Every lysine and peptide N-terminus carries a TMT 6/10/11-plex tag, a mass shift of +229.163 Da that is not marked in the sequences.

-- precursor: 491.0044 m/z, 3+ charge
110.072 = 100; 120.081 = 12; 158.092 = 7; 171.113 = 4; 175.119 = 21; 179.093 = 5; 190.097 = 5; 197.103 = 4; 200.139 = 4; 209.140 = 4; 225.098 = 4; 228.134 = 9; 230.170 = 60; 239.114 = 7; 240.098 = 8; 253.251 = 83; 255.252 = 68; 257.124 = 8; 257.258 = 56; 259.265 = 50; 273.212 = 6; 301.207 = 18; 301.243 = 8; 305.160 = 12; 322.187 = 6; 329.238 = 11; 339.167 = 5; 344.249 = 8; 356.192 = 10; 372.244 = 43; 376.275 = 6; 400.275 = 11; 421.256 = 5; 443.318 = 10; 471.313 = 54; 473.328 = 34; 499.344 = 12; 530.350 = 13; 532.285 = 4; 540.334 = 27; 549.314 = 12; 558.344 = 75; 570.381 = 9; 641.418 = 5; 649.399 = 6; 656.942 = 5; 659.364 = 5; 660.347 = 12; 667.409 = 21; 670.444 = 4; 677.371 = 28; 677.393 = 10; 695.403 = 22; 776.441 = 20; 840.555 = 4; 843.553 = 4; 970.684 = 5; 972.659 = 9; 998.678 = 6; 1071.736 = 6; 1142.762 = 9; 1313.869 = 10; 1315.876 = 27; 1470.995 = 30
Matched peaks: 376.275 -> y1 +K, 473.328 -> y2 +P, 972.659 -> y5 +AAK, 1071.736 -> y6 +V, 1142.762 -> y7 +A, 329.238 -> b1 +V, 400.275 -> b2 +A, 499.344 -> b3 +V, 570.381 -> b4 +A, 641.418 -> b5 +A, 998.678 -> b6 +K, 301.243 -> a1, 970.684 -> a6, 1470.995 -> p, 230.170 -> cleaved tag
Best candidate: VAVAAKPK
Probability: 90%
Alternatives: none close
Mods: only the fixed ones
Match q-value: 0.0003
Measured neutral mass: 1469.991 Da
Apparently also in the isolation window: AAVSHVQQVFR [z=3] - 175.119 -> y1, 322.187 -> y2, 372.244 -> b2, 421.256 -> y3, 471.313 -> b3, 549.314 -> y4, 558.344 -> b4, 677.371 -> y5, 695.403 -> b5, 776.441 -> y6

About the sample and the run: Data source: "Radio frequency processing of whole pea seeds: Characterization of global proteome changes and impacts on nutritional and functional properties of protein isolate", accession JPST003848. The sample was obtained from Lathyrus oleraceus subsp. oleraceus. Experimental condition: material: seed protein isolate. Digestion enzyme: trypsin. Instrument for these spectra: Q Exactive.